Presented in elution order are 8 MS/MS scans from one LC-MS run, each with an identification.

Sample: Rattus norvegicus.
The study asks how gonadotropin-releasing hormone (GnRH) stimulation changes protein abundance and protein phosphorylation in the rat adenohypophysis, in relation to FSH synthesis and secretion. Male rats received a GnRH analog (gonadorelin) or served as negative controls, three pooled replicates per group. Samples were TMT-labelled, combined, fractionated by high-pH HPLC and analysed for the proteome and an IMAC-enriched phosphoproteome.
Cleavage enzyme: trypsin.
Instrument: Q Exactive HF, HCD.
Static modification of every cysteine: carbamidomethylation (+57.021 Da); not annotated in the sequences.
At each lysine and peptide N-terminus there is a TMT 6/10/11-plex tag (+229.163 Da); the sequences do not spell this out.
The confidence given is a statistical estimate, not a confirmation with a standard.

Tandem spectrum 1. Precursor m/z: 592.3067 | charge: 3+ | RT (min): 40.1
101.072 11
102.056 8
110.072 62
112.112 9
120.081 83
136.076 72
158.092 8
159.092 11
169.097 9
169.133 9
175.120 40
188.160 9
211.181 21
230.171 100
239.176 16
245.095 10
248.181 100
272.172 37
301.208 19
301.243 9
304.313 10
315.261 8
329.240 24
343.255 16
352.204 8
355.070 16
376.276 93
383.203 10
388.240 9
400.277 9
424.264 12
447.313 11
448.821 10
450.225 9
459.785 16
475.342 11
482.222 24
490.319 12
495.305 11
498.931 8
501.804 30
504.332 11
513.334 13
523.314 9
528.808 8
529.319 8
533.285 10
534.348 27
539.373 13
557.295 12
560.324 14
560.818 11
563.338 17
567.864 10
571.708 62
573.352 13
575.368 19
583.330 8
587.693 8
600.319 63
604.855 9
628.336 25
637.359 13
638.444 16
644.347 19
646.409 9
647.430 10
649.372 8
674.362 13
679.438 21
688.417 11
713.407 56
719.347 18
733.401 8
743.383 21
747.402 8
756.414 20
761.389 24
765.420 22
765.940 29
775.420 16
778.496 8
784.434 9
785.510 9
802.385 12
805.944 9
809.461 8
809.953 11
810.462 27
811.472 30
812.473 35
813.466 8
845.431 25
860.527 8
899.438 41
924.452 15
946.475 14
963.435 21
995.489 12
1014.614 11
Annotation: 175.120 -> y1 +R, 533.285 -> y4 +WTA, 719.347 -> y6 +GE, 963.435 -> y8 +PM[+15.9949], 482.222 -> y8²⁺, 301.208 -> b1 +A, 388.240 -> b2 +S, 600.319 -> b4 +PD, 713.407 -> b5 +L, 812.473 -> b6 +V, 158.092 -> y1-NH3, 802.385 -> y7-CH4SO, 899.438 -> y8-CH4SO, 450.225 -> y8-CH4SO²⁺, 102.056 -> imm. E, 159.092 -> imm. W, 230.171 -> cleaved tag
Likeliest peptide: ASPDLVPM[+15.9949]GEWTAR (confidence 0.99)
Modified residues: oxidation on M8
Elemental formula: C75[13C]4H124N19[15N]O24S
Calculated monoisotopic mass: 1773.8923 Da
Backbone bonds with an ion: 8 of 13
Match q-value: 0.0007

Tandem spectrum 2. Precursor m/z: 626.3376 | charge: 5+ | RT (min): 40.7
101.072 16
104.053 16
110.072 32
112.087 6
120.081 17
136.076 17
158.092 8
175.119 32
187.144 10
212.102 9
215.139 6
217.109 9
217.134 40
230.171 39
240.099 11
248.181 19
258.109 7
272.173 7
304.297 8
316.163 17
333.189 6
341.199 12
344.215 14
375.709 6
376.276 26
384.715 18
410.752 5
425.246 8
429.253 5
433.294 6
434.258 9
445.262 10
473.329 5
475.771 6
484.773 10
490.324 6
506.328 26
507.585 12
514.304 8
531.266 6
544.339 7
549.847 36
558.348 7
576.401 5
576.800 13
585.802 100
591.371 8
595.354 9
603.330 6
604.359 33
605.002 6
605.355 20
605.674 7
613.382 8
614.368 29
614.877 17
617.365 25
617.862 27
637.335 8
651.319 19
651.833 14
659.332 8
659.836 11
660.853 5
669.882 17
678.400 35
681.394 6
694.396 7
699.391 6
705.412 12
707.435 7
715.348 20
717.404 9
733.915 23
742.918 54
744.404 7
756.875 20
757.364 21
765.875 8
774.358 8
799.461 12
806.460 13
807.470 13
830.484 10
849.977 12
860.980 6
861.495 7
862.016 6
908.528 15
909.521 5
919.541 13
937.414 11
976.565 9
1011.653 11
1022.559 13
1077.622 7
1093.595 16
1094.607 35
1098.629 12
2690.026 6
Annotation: 175.119 -> y1 +R, 272.173 -> y2 +P, 1011.653 -> y7, 506.328 -> y7²⁺, 549.847 -> y8²⁺ +S, 614.368 -> y9²⁺ +E, 678.400 -> y10²⁺ +Q, 742.918 -> y11²⁺ +E, 799.461 -> y12²⁺ +I, 849.977 -> y13²⁺ +T, 344.215 -> b2 +GG, 681.394 -> b5 +ISH, 341.199 -> b5²⁺, 384.715 -> b6²⁺ +S, 484.773 -> b8²⁺ +VT, 585.802 -> b10²⁺ +SD, 651.319 -> b11²⁺ +M, 715.348 -> b12²⁺ +Q, 765.875 -> b13²⁺ +T, 158.092 -> y1-NH3, 669.882 -> y10-NH3²⁺, 733.915 -> y11-H2O²⁺, 375.709 -> b6-H2O²⁺, 425.246 -> b7-H2O²⁺, 475.771 -> b8-H2O²⁺, 576.800 -> b10-H2O²⁺, 756.875 -> b13-H2O²⁺, 757.364 -> b13-NH3²⁺, 187.144 -> TI-CO internal, 215.139 -> TI internal, 240.099 -> EQ-H2O internal, 258.109 -> EQ internal, 101.072 -> imm. Q, 104.053 -> imm. M, 110.072 -> imm. H, 112.087 -> imm. R-NH3, 230.171 -> cleaved tag
Likeliest peptide: GGISHSVTSDMQTIEQESPTLAKPR (confidence 0.99)
Modified residues: only the fixed ones
Elemental formula: C127[13C]8H225N35[15N]2O45S
Calculated monoisotopic mass: 3126.6385 Da
Backbone bonds with an ion: 15 of 24
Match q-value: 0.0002
Further peaks fit a co-eluting peptide: NTIFTLGTR/2 at m/z 626.37, with 333.189 -> y3, 445.262 -> b2, 558.348 -> b3, 705.412 -> b4, 806.460 -> b5, 807.470 -> y7, 908.528 -> y8, 919.541 -> b6, 976.565 -> b7, 1077.622 -> b8

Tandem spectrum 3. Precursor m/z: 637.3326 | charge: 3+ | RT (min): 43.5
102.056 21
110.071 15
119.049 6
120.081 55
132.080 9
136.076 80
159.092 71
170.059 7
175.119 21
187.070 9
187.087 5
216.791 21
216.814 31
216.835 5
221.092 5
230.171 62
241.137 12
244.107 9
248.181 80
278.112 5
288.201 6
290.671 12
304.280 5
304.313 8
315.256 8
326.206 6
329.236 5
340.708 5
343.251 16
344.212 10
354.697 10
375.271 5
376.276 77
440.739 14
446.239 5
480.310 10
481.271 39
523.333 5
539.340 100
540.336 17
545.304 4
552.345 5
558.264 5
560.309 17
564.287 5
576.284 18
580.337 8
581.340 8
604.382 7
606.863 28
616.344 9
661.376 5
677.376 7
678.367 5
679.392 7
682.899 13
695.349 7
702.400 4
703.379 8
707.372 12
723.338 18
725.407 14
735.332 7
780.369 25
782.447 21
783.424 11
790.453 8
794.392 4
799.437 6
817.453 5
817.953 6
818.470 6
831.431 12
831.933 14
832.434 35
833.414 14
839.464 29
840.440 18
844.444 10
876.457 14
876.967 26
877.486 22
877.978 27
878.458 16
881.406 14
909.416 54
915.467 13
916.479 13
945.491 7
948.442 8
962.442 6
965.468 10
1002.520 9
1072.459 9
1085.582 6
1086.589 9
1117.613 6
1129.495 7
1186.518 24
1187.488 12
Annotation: 175.119 -> y1 +R, 288.201 -> y2 +I, 560.309 -> y5 +ASN, 707.372 -> y6 +F, 965.468 -> y9 +GNS, 446.239 -> b2 +ES, 616.344 -> b4 +IG, 703.379 -> b5 +S, 945.491 -> b7 +EL, 1002.520 -> b8 +G, 948.442 -> y9-NH3, 120.081 -> imm. F
Likeliest peptide: ESIGSELGNSFASNIR (confidence 0.90)
Modified residues: only the fixed ones
Elemental formula: C78[13C]4H133N22[15N]O29
Calculated monoisotopic mass: 1908.9744 Da
Backbone bonds with an ion: 9 of 15
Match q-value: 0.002

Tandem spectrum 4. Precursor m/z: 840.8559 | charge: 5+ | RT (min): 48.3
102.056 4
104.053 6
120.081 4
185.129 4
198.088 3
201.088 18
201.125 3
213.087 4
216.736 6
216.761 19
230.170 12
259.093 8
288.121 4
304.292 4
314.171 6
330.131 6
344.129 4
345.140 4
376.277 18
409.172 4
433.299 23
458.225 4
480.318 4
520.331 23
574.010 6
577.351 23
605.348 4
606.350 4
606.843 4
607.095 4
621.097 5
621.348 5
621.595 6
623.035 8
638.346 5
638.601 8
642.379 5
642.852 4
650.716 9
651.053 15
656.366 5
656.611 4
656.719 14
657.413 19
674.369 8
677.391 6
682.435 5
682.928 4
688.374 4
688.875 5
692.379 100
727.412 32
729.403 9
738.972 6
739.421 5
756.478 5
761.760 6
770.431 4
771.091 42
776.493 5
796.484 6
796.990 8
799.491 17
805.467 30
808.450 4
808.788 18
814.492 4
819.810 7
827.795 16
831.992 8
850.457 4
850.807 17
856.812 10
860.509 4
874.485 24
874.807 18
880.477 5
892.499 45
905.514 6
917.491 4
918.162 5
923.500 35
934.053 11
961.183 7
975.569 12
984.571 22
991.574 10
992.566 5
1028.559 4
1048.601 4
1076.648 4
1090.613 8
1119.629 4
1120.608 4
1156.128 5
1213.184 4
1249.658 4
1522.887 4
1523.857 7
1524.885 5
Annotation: 376.277 -> y1 +K, 433.299 -> y2 +G, 520.331 -> y3 +S, 577.351 -> y4 +G, 1119.629 -> y9, 480.318 -> b5²⁺, 682.435 -> b9²⁺, 738.972 -> b10²⁺ +I, 796.484 -> b11²⁺ +D, 860.509 -> b12²⁺ +Q, 574.010 -> b12³⁺, 934.053 -> b13²⁺ +F, 623.035 -> b13³⁺, 984.571 -> b14²⁺ +T, 656.719 -> b14³⁺, 1090.613 -> b16²⁺ +PD, 727.412 -> b16³⁺, 1156.128 -> b17²⁺ +M, 771.091 -> b17³⁺, 808.788 -> b18³⁺ +L, 827.795 -> b19³⁺ +G, 856.812 -> b20³⁺ +S, 880.477 -> b21³⁺ +A, 923.500 -> b22³⁺ +E, 961.183 -> b23³⁺ +L, 674.369 -> y5-NH3, 874.485 -> y7-NH3, 975.569 -> b14-H2O²⁺, 185.129 -> LA internal, 201.088 -> AE internal, 201.125 -> SL internal, 213.087 -> PD internal, 259.093 -> EE internal, 288.121 -> SAE internal, 314.171 -> AEL internal, 330.131 -> AEE internal, 344.129 -> PDM internal, 345.140 -> GSAE internal, 102.056 -> imm. E, 104.053 -> imm. M, 120.081 -> imm. F, 230.170 -> cleaved tag, 796.990 -> b11²⁺ iso1
Likeliest peptide: TIGTKPVAHIDQFTPDMLGSAELAEEVSLNGSGK (confidence 0.99)
Modified residues: only the fixed ones
Elemental formula: C176[13C]12H306N43[15N]3O59S
Calculated monoisotopic mass: 4199.2393 Da
Backbone bonds with an ion: 20 of 33
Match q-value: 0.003

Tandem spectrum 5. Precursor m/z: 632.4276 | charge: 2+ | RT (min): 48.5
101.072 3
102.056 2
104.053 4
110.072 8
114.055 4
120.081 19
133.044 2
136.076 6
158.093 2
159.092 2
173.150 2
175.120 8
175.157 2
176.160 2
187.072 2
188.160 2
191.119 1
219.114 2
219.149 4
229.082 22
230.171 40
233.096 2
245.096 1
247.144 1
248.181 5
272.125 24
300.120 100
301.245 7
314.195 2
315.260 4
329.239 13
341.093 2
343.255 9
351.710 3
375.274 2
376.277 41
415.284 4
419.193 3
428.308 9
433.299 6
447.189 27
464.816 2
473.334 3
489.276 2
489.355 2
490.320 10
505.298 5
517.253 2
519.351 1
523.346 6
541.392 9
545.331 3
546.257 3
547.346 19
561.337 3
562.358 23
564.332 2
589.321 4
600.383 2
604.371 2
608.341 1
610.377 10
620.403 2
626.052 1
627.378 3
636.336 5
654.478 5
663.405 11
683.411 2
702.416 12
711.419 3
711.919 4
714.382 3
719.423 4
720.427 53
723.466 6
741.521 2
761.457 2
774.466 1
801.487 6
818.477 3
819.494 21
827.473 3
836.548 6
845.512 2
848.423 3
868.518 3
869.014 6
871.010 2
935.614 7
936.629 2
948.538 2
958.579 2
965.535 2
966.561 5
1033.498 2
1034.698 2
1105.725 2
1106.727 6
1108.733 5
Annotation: 376.277 -> y1 +K, 523.346 -> y2 +F, 610.377 -> y3 +S, 723.466 -> y4 +I, 836.548 -> y5 +L, 935.614 -> y6 +V, 329.239 -> b1 +V, 428.308 -> b2 +V, 541.392 -> b3 +L, 654.478 -> b4 +I, 301.245 -> a1, 120.081 -> imm. F, 230.171 -> cleaved tag
Likeliest peptide: VVLISFK (confidence 0.99)
Modified residues: only the fixed ones
Elemental formula: C56[13C]8H108N10[15N]2O13
Calculated monoisotopic mass: 1262.8368 Da
Backbone bonds with an ion: 6 of 6
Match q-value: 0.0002

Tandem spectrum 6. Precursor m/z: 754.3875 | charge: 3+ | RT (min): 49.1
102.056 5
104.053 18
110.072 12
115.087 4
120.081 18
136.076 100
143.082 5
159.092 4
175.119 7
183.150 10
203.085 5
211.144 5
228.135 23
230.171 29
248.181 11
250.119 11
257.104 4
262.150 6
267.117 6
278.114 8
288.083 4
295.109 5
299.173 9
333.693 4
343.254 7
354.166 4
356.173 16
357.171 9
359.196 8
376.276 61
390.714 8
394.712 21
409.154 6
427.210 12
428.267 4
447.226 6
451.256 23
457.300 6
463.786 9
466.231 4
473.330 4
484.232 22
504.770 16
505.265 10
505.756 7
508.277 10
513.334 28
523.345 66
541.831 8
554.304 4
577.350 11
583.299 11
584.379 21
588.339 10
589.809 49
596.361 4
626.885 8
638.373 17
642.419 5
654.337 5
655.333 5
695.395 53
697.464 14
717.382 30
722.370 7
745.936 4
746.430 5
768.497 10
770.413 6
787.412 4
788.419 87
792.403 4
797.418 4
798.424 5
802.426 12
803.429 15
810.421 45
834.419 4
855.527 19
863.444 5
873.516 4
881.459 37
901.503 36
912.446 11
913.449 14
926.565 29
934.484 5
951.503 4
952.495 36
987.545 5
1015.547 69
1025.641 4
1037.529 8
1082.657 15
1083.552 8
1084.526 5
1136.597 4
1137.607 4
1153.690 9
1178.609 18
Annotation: 376.276 -> y1 +K, 523.345 -> y2 +F, 638.373 -> y3 +D, 695.395 -> y4 +G, 810.421 -> y5 +D, 881.459 -> y6 +A, 952.495 -> y7 +A, 343.254 -> b1 +L, 457.300 -> b2 +N, 588.339 -> b3 +M, 717.382 -> b4 +E, 788.419 -> b5 +A, 901.503 -> b6 +I, 1015.547 -> b7 +N, 1178.609 -> b8 +Y, 792.403 -> y5-H2O, 863.444 -> y6-H2O, 934.484 -> y7-H2O, 770.413 -> b5-H2O, 987.545 -> a7, 115.087 -> AA-CO internal, 143.082 -> AA internal, 203.085 -> MA internal, 228.135 -> IN internal, 250.119 -> NY-CO internal, 267.117 -> YM-CO internal, 278.114 -> NY internal, 288.083 -> DGD internal, 295.109 -> YM internal, 299.173 -> AIN internal, 409.154 -> NYM internal, 102.056 -> imm. E, 104.053 -> imm. M, 120.081 -> imm. F, 136.076 -> imm. Y, 230.171 -> cleaved tag
Likeliest peptide: LNMEAINYMAADGDFK (confidence 0.99)
Modified residues: only the fixed ones
Elemental formula: C94[13C]8H159N21[15N]2O30S2
Calculated monoisotopic mass: 2260.1274 Da
Backbone bonds with an ion: 15 of 15
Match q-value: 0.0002

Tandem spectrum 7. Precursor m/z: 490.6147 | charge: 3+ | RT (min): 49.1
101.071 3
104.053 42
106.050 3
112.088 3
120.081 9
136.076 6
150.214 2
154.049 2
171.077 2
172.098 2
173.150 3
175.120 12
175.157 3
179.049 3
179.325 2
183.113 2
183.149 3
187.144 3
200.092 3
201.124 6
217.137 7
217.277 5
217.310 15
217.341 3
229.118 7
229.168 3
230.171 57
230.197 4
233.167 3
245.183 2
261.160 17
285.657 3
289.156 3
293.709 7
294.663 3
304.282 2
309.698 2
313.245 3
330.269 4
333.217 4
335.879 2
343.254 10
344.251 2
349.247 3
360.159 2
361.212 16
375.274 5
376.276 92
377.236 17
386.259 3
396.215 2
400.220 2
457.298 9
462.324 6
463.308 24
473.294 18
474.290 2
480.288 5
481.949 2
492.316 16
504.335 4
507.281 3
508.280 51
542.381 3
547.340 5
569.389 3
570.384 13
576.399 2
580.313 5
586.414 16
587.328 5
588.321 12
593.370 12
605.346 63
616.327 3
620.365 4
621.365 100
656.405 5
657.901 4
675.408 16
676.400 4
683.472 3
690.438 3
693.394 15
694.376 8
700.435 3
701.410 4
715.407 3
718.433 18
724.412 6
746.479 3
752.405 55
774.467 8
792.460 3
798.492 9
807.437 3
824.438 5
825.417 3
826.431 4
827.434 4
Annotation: 376.276 -> y1 +K, 605.346 -> y3 +DN, 718.433 -> y4 +L, 361.212 -> b1 +M, 508.280 -> b2 +F, 621.365 -> b3 +L, 752.405 -> b4 +M, 473.294 -> y2-NH3, 588.321 -> y3-NH3, 294.663 -> y3-NH3²⁺, 701.410 -> y4-NH3, 333.217 -> a1, 480.288 -> a2, 593.370 -> a3, 724.412 -> a4, 201.124 -> LD-CO internal, 229.118 -> LD internal, 233.167 -> FL-CO internal, 261.160 -> FL internal, 360.159 -> MLD internal, 104.053 -> imm. M, 120.081 -> imm. F, 230.171 -> cleaved tag
Likeliest peptide: MFLMLDNK (confidence 0.95)
Modified residues: only the fixed ones
Elemental formula: C61[13C]8H114N12[15N]2O16S2
Calculated monoisotopic mass: 1468.8188 Da
Backbone bonds with an ion: 6 of 7
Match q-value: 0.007

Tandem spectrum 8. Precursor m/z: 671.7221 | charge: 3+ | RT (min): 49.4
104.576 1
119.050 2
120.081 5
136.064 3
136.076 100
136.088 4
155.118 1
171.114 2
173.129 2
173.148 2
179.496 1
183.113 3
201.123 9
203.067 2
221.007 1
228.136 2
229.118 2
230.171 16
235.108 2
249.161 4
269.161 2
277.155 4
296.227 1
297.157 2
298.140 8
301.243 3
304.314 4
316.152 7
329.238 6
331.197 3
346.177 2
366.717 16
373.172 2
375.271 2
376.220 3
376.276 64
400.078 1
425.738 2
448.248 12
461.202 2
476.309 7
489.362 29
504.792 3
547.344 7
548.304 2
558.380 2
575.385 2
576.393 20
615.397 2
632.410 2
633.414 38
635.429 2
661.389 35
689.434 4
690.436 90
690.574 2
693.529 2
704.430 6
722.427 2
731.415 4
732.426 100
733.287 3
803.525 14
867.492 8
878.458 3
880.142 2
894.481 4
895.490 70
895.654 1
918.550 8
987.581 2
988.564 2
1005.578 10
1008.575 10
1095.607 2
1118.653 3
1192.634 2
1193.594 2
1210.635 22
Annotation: 376.276 -> y1 +K, 489.362 -> y2 +I, 576.393 -> y3 +S, 633.414 -> y4 +G, 690.436 -> y5 +G, 803.525 -> y6 +L, 918.550 -> y7 +D, 1005.578 -> y8 +S, 329.238 -> b1 +V, 476.309 -> b2 +F, 547.344 -> b3 +A, 661.389 -> b4 +N, 732.426 -> b5 +A, 895.490 -> b6 +Y, 1008.575 -> b7 +L, 1095.607 -> b8 +S, 1210.635 -> b9 +D, 558.380 -> y3-H2O, 878.458 -> b6-NH3, 1192.634 -> b9-H2O, 301.243 -> a1, 704.430 -> a5, 867.492 -> a6, 171.114 -> LG internal, 173.129 -> LS-CO internal, 183.113 -> LS-H2O internal, 201.123 -> LS internal, 203.067 -> SD internal, 228.136 -> LGG internal, 229.118 -> DL internal, 235.108 -> AY internal, 249.161 -> YL-CO internal, 277.155 -> YL internal, 298.140 -> LSD-H2O internal, 316.152 -> LSD internal, 373.172 -> SDLG internal, 120.081 -> imm. F, 136.076 -> imm. Y, 230.171 -> cleaved tag
Likeliest peptide: VFANAYLSDLGGSIK (confidence 0.99)
Modified residues: only the fixed ones
Elemental formula: C87[13C]8H151N19[15N]2O26
Calculated monoisotopic mass: 2012.1348 Da
Backbone bonds with an ion: 14 of 14
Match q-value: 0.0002